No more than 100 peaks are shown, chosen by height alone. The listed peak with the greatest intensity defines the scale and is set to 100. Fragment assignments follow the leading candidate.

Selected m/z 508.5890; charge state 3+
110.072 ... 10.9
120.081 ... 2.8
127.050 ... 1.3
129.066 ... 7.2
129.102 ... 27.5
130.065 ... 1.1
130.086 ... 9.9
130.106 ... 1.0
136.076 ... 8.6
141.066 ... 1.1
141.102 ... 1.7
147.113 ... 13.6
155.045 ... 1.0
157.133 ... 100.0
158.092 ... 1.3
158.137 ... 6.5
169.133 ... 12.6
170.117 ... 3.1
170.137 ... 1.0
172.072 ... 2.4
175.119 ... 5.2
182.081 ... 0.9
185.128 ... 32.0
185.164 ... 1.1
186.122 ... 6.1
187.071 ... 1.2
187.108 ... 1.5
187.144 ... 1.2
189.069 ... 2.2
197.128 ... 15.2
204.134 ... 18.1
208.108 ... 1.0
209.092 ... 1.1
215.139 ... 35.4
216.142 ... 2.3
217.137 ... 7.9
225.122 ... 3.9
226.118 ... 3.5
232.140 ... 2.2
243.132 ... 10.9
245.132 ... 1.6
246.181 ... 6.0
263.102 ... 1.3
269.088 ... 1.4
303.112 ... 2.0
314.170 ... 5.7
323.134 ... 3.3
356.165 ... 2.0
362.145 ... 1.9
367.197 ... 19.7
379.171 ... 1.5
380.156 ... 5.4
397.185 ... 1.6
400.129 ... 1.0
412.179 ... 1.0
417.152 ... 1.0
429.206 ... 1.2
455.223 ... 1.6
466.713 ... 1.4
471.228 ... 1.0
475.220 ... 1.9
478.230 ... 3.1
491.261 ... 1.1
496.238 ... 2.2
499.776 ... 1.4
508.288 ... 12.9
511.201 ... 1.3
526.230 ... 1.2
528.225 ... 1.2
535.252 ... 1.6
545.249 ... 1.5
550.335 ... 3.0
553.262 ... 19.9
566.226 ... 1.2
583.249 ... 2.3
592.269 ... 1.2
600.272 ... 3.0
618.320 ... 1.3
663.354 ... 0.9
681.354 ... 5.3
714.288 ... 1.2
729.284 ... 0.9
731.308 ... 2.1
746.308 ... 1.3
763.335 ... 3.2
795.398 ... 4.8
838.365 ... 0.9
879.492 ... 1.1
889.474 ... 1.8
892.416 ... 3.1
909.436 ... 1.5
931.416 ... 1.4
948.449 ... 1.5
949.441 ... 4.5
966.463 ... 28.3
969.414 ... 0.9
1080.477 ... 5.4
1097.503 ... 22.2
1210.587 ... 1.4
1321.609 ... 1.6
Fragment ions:
147.113: y1 +K
204.134: y2 +G
367.197: y3 +Y
496.238: y4 +E
553.262: y5 +G
681.354: y6 +K
795.398: y7 +N
909.436: y8 +N
455.223: y8^2
966.463: y9 +G
1097.503: y10 +M
1210.587: y11 +I
185.128: b2 +AL
314.170: b3 +E
129.102: y1-H2O
130.086: y1-NH3
186.122: y2-H2O
187.108: y2-NH3
478.230: y4-H2O
535.252: y5-H2O
892.416: y8-NH3
948.449: y9-H2O
949.441: y9-NH3
475.220: y9-NH3^2
1080.477: y10-NH3
1321.609: y12-H2O
157.133: a2
172.072: GN internal
187.071: GE internal
189.069: MG internal
215.139: LE-CO internal
217.137: IM-CO internal
225.122: LE-H2O internal
243.132: LE internal
245.132: IM internal
303.112: MGN internal
417.152: MGNN internal
429.206: NKGE internal
136.076: Y immonium
130.106: y1-H2O iso1
158.137: a2 iso1
216.142: LE-CO internal iso1
Rank 1: ALEIMGNNKGEYGK 99%
Mods: none
Formula: C65H106N18O22S
Precursor mass error: +0.1 ppm
Bonds covered: 12 of 13
Taxon: Priestia megaterium
Residues the ladder does not order: A1-L2

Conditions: Sample species: Priestia megaterium NBRC 15308 = ATCC 14581. Proteins were subjected to digestion with trypsin. The instrument used was Q Exactive.